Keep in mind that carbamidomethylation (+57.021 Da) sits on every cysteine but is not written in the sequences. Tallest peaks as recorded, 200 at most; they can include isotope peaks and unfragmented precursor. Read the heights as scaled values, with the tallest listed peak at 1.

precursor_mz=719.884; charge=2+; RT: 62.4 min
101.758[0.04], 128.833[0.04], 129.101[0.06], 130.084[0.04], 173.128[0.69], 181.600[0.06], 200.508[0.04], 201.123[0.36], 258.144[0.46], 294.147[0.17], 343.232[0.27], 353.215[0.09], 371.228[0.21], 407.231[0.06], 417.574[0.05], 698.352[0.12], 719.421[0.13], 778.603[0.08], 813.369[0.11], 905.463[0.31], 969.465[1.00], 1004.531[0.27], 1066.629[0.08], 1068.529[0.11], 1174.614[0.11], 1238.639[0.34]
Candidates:
1. TVGLVGVDQYLM(ox)K, 0.99
Molecular formula: C64H107N15O20S; Calculated monoisotopic mass: 1437.7538 Da; Order taken from the database: T1-V2, G6-D8, Q9-Y10, M12-K13
Interpreted peaks:
y1-H2O	129.10
y1-NH3	130.08
a2	173.13
b2	201.12
b3	258.14
y2	294.15
a4	343.23
b4-H2O	353.22
b4	371.23
y3	407.23
y5	698.35
y8-CH4SO	905.46
y8	969.47
y9-CH4SO	1004.53
y9	1068.53
y11	1238.64

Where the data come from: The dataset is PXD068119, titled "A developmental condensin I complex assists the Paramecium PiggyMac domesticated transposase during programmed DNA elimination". The sample is from Paramecium tetraurelia. enzyme=trypsin. Mass spectrometer used: timsTOF Pro 2.